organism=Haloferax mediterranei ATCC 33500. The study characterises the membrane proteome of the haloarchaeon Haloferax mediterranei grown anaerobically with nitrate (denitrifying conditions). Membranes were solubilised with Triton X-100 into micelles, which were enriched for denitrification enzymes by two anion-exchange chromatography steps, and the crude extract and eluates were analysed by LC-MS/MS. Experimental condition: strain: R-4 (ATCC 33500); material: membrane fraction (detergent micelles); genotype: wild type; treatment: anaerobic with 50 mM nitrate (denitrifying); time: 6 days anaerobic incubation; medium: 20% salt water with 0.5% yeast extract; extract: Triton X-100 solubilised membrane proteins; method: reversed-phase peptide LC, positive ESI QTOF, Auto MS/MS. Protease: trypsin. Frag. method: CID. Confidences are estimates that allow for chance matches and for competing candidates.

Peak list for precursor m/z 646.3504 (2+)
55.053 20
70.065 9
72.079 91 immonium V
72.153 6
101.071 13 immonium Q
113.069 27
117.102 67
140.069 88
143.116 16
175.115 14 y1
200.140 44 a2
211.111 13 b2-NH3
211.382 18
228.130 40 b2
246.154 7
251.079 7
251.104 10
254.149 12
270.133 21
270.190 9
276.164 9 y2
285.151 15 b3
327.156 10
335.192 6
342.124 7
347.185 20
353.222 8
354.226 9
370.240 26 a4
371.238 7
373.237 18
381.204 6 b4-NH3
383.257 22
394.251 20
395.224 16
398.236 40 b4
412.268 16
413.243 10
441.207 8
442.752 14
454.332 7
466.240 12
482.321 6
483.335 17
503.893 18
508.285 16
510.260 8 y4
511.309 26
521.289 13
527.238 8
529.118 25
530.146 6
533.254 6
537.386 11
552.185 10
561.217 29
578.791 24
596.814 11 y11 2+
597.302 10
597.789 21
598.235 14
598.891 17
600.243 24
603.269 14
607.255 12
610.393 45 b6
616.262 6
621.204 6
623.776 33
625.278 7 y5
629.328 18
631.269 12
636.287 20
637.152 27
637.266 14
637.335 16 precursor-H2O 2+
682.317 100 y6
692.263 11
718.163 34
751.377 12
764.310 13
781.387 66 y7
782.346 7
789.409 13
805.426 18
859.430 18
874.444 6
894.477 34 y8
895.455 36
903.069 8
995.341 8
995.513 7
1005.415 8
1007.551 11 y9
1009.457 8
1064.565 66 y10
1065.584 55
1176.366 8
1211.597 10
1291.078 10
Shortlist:
1. VQGLLVGDYATR - 0.99
Modifications: none | Error: -5.4 ppm | Explained intensity: 35% | Protein match: Oxidoreductase (HFX_2166, I3R6J5) | Organism: Haloferax mediterranei | Precursor neutral mass: 1290.686 Da